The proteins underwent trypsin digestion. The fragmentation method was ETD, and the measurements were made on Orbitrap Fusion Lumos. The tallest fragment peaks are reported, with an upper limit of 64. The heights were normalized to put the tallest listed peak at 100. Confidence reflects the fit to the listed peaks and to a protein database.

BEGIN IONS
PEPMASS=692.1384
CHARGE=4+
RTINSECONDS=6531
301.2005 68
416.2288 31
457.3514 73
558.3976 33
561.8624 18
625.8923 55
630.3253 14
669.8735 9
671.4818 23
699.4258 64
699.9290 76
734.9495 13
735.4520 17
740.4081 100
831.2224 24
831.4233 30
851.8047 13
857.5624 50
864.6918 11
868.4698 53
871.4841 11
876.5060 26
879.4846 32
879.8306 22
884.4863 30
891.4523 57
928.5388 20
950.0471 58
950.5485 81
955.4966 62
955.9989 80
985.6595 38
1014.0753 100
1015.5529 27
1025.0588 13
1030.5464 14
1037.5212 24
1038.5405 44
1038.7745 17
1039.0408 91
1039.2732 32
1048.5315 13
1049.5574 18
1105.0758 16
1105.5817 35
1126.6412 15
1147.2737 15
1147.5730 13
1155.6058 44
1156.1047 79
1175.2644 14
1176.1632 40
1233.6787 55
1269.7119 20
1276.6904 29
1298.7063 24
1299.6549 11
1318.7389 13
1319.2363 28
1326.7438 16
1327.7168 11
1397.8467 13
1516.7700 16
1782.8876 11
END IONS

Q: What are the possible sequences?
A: VVLKTLWKHQFAWPFQQPVDAVK [almost certain]

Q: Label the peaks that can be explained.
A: {"c16^2+": 1014.0753, "z7": 740.4081, "c15^2+ M+1": 950.5485, "z16^2+ M+1": 955.9989, "z19^2+ M+1": 1156.1047, "c11^2+ M+1": 699.9290, "c4": 457.3514, "z3": 301.2005, "c11^2+": 699.4258, "z16^2+": 955.4966, "c15^2+": 950.0471, "z15^2+": 891.4523, "c10^2+": 625.8923, "c20^2+": 1233.6787, "z8": 868.4698, "c7": 857.5624, "z19^2+": 1155.6058, "c19^2+": 1176.1632, "c8": 985.6595, "z18^2+ M+1": 1105.5817, "c5": 558.3976, "c22^3+": 879.4846, "z4": 416.2288, "y8": 884.4863, "c22^2+ M+1": 1319.2363, "c14^2+": 876.5060, "c6": 671.4818, "c9^2+": 561.8624, "c12^2+ M+1": 735.4520, "z18^2+": 1105.0758, "z13": 1516.7700, "c18^2+": 1126.6412, "c11": 1397.8467, "c22^2+": 1318.7389, "c12^2+": 734.9495, "z17^2+": 1048.5315}